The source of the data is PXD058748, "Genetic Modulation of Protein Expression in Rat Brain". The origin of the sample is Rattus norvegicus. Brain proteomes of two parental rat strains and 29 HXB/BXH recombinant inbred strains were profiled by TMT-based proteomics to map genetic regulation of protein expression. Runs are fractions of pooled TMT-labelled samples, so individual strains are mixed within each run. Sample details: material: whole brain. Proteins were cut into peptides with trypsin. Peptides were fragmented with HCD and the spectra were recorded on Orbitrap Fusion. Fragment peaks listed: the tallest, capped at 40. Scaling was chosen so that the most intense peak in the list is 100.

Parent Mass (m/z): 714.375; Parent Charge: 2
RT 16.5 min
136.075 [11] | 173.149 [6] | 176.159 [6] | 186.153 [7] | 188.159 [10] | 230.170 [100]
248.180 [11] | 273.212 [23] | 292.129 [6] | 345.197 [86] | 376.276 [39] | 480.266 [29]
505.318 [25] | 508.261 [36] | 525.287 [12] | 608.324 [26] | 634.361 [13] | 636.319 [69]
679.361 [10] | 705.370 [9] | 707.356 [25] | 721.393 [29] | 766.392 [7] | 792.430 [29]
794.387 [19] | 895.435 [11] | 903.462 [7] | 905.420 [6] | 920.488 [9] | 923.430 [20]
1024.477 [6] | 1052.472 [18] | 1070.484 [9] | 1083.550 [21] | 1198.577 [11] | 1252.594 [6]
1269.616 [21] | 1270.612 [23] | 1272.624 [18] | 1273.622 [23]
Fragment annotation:
  376.28 y1
  505.32 y2
  634.36 y3
  721.39 y4
  792.43 y5
  920.49 y6
  1083.55 y7
  345.20 b1
  508.26 b2
  636.32 b3
  707.36 b4
  794.39 b5
  923.43 b6
  1052.47 b7
  903.46 y6-NH3
  905.42 b6-H2O
  480.27 a2
  608.32 a3
  679.36 a4
  766.39 a5
  895.44 a6
  1024.48 a7
  705.37 p-H2O²⁺
  292.13 int(YQ)
  136.08 Imm-Y
  230.17 tag ion
Proposed sequence: (tmt)-DYQASEEK(tmt)
Reliability: near certain
Calculated mass: 1426.7346 Da
Explained intensity: 78%
Cleavages seen: 7 of 7
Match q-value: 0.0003